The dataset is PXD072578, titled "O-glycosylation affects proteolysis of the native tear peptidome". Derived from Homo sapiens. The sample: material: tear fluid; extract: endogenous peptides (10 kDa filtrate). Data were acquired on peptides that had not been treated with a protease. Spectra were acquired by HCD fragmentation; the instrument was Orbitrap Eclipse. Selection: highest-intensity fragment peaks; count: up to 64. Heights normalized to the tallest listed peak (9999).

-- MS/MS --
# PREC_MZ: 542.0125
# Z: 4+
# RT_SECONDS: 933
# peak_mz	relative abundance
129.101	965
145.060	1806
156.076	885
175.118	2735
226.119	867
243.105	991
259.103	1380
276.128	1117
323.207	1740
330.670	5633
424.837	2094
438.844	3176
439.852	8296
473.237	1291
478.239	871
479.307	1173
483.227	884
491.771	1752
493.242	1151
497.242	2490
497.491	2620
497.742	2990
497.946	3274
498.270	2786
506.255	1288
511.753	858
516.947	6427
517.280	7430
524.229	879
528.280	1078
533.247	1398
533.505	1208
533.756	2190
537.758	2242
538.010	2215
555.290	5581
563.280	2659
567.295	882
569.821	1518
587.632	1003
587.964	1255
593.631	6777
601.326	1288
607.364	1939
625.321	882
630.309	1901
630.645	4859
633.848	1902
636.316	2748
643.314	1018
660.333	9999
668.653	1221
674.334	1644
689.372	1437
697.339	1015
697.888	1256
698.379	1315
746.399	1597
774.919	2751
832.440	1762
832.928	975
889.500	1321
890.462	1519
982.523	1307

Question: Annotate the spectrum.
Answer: [(175.118, "y1 +R"), (506.255, "y4 +GHH"), (563.280, "y5 +G"), (660.333, "y6 +P"), (330.670, "y6++"), (982.523, "y9 +PPK"), (491.771, "y9++"), (569.821, "y10++ +R"), (633.848, "y11++ +Q"), (697.888, "y12++ +Q"), (746.399, "y13++ +P"), (497.946, "y13+++"), (774.919, "y14++ +G"), (516.947, "y14+++"), (832.440, "y15++ +D"), (555.290, "y15+++"), (593.631, "y16+++ +D"), (636.316, "y17+++ +Q"), (674.334, "y18+++ +N"), (145.060, "b2 +SG"), (259.103, "b3 +N"), (643.314, "y6-NH3"), (689.372, "y12-NH3++"), (537.758, "p-NH3++++"), (226.119, "PQ internal"), (323.207, "PPK internal"), (479.307, "RPPK internal"), (517.280, "y14+++ isotope"), (538.010, "p-NH3++++ isotope")]

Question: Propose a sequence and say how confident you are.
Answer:
#1 SGNQDDGPQQRPPKPGGHHR (almost certain, 99%)

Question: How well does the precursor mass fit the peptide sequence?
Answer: The m/z calculates to 542.0140, so the error is -2.8 ppm.

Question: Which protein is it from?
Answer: Proline-rich protein 4 (PRR4, Q16378), residues 62 to 81.

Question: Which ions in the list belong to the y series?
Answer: y1, y4, y5, y6, y9, y10, y11, y12, y13, y14, y15, y16, y17 and y18.